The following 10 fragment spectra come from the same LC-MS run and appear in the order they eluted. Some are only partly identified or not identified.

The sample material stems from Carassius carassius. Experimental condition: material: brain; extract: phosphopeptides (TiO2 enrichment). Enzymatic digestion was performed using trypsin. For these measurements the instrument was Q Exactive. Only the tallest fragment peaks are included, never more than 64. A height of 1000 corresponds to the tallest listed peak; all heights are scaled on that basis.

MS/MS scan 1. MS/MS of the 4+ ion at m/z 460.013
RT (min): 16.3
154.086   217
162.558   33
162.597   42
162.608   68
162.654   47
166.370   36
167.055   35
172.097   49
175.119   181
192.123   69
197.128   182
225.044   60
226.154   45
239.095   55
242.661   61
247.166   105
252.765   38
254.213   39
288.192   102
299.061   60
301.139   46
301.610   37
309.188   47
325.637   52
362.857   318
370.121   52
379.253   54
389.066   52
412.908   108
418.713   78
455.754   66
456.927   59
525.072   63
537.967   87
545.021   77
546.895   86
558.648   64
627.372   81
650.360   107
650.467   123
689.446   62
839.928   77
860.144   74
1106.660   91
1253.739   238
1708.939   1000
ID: KPKDDQPPRPRPLHR
Certainty: toss-up, 40%
Neutral mass: 1836.023 Da
Fragment matches: 1708.94 -> y14, 1253.74 -> y10, 175.12 -> y1, 537.97 -> y13 3+, 627.37 -> y10 2+, 455.75 -> prec-NH3 4+, 456.93 -> y11 3+, 226.15 -> b2

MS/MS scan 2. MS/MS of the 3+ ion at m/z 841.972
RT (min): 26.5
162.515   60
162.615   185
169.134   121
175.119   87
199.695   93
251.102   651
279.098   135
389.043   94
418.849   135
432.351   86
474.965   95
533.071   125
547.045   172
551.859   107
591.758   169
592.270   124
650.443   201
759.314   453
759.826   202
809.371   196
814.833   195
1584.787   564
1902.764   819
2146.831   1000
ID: none found
Neutral mass: 2522.894 Da

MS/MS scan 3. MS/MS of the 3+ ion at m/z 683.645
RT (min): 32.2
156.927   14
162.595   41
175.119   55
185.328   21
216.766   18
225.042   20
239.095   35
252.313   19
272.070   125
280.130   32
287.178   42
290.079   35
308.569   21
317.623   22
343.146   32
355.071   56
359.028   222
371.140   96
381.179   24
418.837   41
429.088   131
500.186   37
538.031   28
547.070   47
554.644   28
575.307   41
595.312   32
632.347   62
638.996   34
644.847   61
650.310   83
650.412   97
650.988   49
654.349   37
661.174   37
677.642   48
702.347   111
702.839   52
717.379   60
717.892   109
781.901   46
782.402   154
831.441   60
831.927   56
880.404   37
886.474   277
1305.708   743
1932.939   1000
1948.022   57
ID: EC[Carbamidomethyl]VEQPPRS[Phospho]PSEELRR
Certainty: very likely, 90%
Elemental formula: C80H134N27O32PS
Monoisotopic mass: 2047.9147 Da
Neutral mass: 2047.913 Da
Fragment matches: 1305.71 -> y11-H3PO4, 886.47 -> y7, 272.07 -> b2-H2O, 702.35 -> y11 2+, 371.14 -> b3-H2O, 831.44 -> y14-H3PO4 2+, 717.38 -> y12-H3PO4 2+, 175.12 -> y1, 650.99 -> prec-H3PO4 3+, 677.64 -> prec-H2O 3+, 781.90 -> y13-H3PO4 2+, 287.18 -> y4 2+, 500.19 -> b4-H2O, 290.08 -> b2

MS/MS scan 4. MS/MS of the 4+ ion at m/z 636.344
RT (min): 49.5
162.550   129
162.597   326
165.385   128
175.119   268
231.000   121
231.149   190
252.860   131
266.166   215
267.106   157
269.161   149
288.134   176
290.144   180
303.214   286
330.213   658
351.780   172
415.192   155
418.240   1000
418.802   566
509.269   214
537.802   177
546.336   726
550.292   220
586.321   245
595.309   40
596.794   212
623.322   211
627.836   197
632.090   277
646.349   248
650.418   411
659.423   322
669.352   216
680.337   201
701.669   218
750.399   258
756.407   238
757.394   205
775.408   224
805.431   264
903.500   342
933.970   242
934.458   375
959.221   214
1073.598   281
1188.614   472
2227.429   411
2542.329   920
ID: none found
Neutral mass: 2541.347 Da

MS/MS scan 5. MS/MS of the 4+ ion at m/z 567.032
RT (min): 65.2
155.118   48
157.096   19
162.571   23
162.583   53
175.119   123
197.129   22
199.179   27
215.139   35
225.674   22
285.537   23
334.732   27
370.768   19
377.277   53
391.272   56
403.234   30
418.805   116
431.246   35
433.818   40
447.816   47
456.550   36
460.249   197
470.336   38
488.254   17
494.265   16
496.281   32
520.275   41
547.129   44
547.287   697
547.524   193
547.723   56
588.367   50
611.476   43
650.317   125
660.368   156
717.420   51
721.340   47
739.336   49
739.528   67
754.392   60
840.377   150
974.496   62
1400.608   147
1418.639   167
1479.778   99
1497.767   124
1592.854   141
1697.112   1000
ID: S[Phospho]QSFRDHPIKDTLLSGVER
Certainty: toss-up, 50%
Lower-ranked matches: SQS[Phospho]FRDHPIKDTLLSGVER (long shot, 20%); SQSFRDHPIKDT[Phospho]LLSGVER (long shot, 20%)
Localization is not certain.
Neutral mass: 2264.099 Da
Fragment matches for the first candidate: 547.29 -> y5, 460.25 -> y4, 660.37 -> y6, 840.38 -> b7-H3PO4, 175.12 -> y1, 754.39 -> b13-H3PO4 2+, 403.23 -> y3

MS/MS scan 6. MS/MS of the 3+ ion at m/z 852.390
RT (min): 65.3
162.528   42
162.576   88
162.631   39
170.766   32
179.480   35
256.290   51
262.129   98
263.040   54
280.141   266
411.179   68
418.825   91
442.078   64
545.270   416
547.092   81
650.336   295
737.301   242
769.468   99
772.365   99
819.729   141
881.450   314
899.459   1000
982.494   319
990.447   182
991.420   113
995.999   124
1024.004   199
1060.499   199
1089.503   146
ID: AAHMGPGDGPVKEDLT[Phospho]PGSLPESGR
Certainty: very likely, 85%
Elemental formula: C104H168N31O40PS
Monoisotopic mass: 2554.1523 Da
Neutral mass: 2554.148 Da
Fragment matches: 899.46 -> y9, 545.27 -> y5, 982.49 -> y10-H3PO4, 881.45 -> y9-H2O, 280.14 -> b3, 737.30 -> b8, 1024.00 -> y21-H3PO4 2+, 990.45 -> b11, 819.73 -> prec-H3PO4 3+, 262.13 -> b3-H2O, 411.18 -> b4

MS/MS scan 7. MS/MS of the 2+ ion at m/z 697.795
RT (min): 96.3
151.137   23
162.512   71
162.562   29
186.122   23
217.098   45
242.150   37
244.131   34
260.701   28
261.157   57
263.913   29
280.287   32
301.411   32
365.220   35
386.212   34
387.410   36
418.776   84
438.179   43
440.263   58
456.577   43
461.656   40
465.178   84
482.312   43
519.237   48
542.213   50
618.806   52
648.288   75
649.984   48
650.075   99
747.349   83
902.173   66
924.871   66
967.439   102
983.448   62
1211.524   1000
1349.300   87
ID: no peptide assigned
Neutral mass: 1393.575 Da

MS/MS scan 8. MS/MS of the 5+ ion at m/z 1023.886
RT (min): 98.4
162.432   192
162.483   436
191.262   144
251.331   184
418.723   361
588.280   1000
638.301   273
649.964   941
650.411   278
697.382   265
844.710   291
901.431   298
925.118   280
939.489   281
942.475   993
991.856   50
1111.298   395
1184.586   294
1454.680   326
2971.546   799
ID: no reliable match
Neutral mass: 5114.394 Da

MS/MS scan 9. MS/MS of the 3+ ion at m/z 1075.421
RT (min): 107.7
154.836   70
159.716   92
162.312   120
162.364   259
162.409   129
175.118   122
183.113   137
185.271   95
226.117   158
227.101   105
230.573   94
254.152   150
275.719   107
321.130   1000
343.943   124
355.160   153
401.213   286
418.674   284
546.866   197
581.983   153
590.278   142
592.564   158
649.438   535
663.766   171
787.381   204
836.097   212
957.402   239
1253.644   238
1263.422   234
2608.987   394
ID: unidentified
Neutral mass: 3223.241 Da

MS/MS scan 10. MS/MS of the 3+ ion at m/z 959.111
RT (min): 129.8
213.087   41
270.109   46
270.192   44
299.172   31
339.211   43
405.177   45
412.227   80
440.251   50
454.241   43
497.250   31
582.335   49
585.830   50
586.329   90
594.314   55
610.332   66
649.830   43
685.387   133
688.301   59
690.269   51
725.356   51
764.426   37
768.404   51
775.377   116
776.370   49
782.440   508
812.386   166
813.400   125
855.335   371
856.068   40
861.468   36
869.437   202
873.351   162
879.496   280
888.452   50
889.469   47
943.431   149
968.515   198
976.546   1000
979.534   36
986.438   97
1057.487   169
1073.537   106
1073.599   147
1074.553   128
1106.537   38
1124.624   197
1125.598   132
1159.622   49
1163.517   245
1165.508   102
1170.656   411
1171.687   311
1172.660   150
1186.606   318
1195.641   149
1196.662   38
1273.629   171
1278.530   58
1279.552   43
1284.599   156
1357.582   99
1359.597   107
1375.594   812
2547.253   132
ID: S[Phospho]SISGVSMDSSAGSAFVTGVVTADAVHQK
Certainty: long shot, 35%
Lower-ranked matches: SSISGVSMDSSAGSAFVT[Phospho]GVVTADAVHQK (long shot, 10%); SSIS[Phospho]GVSMDSSAGSAFVTGVVTADAVHQK (long shot, 5%)
Localization is not certain.
Neutral mass: 2874.311 Da
Fragment matches for the first candidate: 869.44 -> y8, 968.52 -> y9, 1124.62 -> y11, 412.23 -> y3, 768.40 -> y7, 582.34 -> y5